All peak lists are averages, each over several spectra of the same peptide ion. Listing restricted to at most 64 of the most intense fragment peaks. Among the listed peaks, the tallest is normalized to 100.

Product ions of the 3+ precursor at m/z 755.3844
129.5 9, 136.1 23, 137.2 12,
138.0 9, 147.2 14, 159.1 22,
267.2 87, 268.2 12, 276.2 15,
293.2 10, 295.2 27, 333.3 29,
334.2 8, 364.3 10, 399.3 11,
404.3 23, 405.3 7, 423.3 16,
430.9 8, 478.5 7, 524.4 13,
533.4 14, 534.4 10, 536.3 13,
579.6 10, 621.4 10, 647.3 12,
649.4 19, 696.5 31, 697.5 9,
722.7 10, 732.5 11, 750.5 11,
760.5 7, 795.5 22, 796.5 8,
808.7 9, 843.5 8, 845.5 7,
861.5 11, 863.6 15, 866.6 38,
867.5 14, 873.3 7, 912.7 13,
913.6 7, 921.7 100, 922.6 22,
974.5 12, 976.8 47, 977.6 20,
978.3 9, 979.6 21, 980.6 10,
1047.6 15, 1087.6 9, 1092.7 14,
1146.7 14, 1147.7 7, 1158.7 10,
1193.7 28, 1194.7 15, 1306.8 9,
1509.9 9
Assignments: 136.1 imm Y; 147.2 y1; 159.1 imm W; 267.2 a2; 295.2 b2; 333.3 y2; 404.3 y3; 423.3 b3; 533.4 y4; 536.3 b9²⁺; 621.4 a5; 649.4 b5; 696.5 y5; 697.5 y5 iso1; 722.7 y12²⁺; 795.5 y6; 796.5 y6 iso1; 808.7 y14²⁺; 866.6 y7; 867.5 y7 iso1; 873.3 y15²⁺; 912.7 y16-H2O²⁺; 921.7 y16²⁺; 976.8 y17-H2O²⁺; 979.6 y8; 980.6 y8 iso1; 1092.7 y9; 1193.7 y10; 1194.7 y10 iso1; 1306.8 y11
Assignment: FFQPEGDHLTLLAVYEAWK, confident, 99%
PTMs: none
Explained intensity: 66%
Order not shown by the fragments: G6-D7

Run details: In terms of species, the sample is from Zea mays. Fragmentation: HCD. Fragment m/z values are accurate only to about 0.5.